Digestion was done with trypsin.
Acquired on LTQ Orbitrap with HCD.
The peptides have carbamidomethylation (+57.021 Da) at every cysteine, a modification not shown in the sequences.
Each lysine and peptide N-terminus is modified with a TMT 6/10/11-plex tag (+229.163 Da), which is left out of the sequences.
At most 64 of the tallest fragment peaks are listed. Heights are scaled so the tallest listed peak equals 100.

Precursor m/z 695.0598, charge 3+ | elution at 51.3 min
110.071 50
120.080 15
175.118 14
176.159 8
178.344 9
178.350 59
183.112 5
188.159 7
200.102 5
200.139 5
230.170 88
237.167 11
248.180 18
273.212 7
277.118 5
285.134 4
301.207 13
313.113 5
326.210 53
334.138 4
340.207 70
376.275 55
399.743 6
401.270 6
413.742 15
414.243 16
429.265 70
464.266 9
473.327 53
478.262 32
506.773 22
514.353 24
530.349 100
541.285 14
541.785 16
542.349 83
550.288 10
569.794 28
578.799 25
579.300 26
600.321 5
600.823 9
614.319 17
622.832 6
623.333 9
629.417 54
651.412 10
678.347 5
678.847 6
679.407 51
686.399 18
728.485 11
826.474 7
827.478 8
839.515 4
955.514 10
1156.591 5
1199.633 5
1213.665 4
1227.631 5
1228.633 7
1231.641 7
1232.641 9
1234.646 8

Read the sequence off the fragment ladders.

In neutral form, the 3+ precursor at m/z 695.0598 has a mass of 2082.158 Da.

y series, read from the C-terminus, starting from water plus a proton (19.018):
y1 376.275: +357.257 = K(+229.16)
y2 473.327: +97.052 = P
y3 530.349: +57.022 = G
y4 629.417: +99.068 = V
y5 728.485: +99.068 = V
Subtracting the last y ion from MH+: 1354.68 = an unresolved gap

b series (read from the N-terminus; start 1.007, a proton):
b1 301.207: +300.200 = A with the terminal +229.16
b2 429.265: +128.058 = Q
b3 542.349: +113.084 = L/I
b4 679.407: +137.058 = H
b5 826.474: +147.067 = F
b6 955.514: +129.040 = E
b? 1156.591: +201.077 = a gap (could be N + S, in either order)
b? 1227.631: +71.040 = A

From b 1227.631, y 728.485 and the neutral mass: 128.06 = Q

These steps get as far as AQLHFE<201.077>AQVVGPK, leaving the gaps open. Read L as L or I.

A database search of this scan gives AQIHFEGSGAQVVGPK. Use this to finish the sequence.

GSG weighs 201.075, for the gap of 201.077.
Total: 2082.163 Da calculated, 2082.158 Da from the precursor.

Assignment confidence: almost certain, 99%
Fragment assignments:
- 376.275: y1
- 473.327: y2
- 237.167: y2^2
- 530.349: y3
- 629.417: y4
- 728.485: y5
- 301.207: b1
- 429.265: b2
- 542.349: b3
- 679.407: b4
- 340.207: b4^2
- 826.474: b5
- 413.742: b5^2
- 955.514: b6
- 478.262: b6^2
- 506.773: b7^2
- 550.288: b8^2
- 1156.591: b9
- 578.799: b9^2
- 1227.631: b10
- 614.319: b10^2
- 678.347: b11^2
- 839.515: y6-NH3
- 541.285: b8-H2O^2
- 569.794: b9-H2O^2
- 273.212: a1
- 401.270: a2
- 514.353: a3
- 651.412: a4
- 1199.633: a10
- 200.102: internal-AQ
- 277.118: internal-FE
- 285.134: internal-HF
- 334.138: internal-FEG
- 110.071: imm. H
- 120.080: imm. F
- 230.170: whole tag
- 414.243: b5^2 13C
- 541.785: b8-H2O^2 13C
- 579.300: b9^2 13C
- 678.847: b11^2 13C
- 1228.633: b10 13C